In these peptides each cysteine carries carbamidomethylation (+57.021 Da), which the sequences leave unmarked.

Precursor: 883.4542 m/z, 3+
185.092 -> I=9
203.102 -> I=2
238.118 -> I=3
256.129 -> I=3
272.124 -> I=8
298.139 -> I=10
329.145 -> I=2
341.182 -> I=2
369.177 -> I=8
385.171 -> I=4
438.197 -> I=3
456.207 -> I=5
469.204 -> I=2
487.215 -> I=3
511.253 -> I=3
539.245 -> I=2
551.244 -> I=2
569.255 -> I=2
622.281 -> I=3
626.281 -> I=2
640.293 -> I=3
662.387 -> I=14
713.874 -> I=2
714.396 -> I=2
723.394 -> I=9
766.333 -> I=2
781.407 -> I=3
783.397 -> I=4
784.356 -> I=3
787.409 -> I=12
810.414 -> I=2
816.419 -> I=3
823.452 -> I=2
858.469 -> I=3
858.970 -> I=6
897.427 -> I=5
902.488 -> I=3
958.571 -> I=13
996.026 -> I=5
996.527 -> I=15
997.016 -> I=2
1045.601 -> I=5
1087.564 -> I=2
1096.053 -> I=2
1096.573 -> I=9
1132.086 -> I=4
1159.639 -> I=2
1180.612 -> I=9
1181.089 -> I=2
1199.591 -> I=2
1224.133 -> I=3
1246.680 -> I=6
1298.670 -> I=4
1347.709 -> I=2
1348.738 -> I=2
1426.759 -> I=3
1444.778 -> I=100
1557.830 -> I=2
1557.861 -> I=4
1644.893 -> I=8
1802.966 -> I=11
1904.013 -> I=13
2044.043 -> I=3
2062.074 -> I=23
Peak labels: y6 662.39; y9 +PAK 958.57; y10 +S 1045.60; y11 +N 1159.64; y12 +S 1246.68; y13 +T 1347.71; y14 +P 1444.78; y15 +I 1557.86; y16 +S 1644.89; y17(2+) +A 858.47; y18 +S 1802.97; y19 +T 1904.01; y20(2+) +S 996.03; y21 +A 2062.07; y22(2+) +E 1096.05; b2 +TT 203.10; y14-18 1426.76; b2-18 185.09; b3-18 272.12; b4-18 369.18; b6-18 569.26; b7-18 640.29; internal-SPA-18 238.12; internal-SPA 256.13; internal-PAE 298.14; internal-SPAE 385.17; internal-PAEAS 456.21; internal-PTSNS 487.22
Putative peptide: TTSPAEASTSASIPTSNSPAKPATFVK (0.99)
Chemical formula: C114H186N30O42; Calculated monoisotopic mass: 2647.3341 Da; Precursor mass error: +2.5 ppm; Bond coverage: 16 of 26; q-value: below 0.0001; Source protein: Uncharacterized protein (SMACR_03282, A0A8S9A4S7); Location: 930-956; Organism: Sordaria macrospora; Residues whose order the peaks leave open: S3-A5, P19-K21, P22-K27

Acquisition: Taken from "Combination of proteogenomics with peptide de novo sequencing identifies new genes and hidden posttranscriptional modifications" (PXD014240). Sample origin: Sordaria macrospora. The sample: strain: R19027 (wild type); genotype: wild type; genome: PRJNA391581; material: mycelium; time: 7 days; medium: BMM liquid medium; method: trypsin digestion, pH 8. The digestion used trypsin.